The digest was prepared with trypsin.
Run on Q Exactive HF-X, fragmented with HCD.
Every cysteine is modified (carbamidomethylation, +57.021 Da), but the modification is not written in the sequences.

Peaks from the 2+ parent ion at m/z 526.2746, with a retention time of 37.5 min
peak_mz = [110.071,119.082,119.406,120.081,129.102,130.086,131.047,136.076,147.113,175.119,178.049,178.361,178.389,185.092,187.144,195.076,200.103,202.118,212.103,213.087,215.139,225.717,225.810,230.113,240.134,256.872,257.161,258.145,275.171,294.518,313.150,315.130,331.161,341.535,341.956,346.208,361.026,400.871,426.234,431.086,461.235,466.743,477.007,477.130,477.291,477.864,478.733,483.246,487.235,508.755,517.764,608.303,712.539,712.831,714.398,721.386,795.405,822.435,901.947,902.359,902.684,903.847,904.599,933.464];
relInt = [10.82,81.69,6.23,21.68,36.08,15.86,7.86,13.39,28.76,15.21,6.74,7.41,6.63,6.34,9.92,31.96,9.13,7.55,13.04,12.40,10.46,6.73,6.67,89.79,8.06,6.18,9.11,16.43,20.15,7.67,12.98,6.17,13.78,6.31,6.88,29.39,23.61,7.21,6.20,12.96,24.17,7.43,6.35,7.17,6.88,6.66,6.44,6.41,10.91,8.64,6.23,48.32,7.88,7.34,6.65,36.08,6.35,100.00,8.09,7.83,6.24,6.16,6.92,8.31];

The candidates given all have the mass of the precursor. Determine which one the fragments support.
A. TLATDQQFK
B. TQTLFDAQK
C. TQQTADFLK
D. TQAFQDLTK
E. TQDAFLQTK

Answer B: TQTLFDAQK. How many b and y ions does each candidate match? 2 for A, 9 for B, 3 for C, 3 for D and 3 for E.

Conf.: 0.99
Ion assignments:
120.081,F immonium
129.102,y1-H2O
130.086,y1-NH3
147.113,y1
187.144,int(TL-CO)
200.103,int(AQ)
202.118,a2
212.103,b2-H2O
213.087,b2-NH3
215.139,int(TL)
230.113,b2
257.161,y2-H2O
258.145,y2-NH3
275.171,y2
313.150,b3-H2O
315.130,int(DAQ)
331.161,b3
346.208,y3
426.234,b4-H2O
461.235,y4
466.743,y8-H2O 2+
517.764,precursor-NH3 2+
608.303,y5
721.386,y6
822.435,y7
933.464,y8-NH3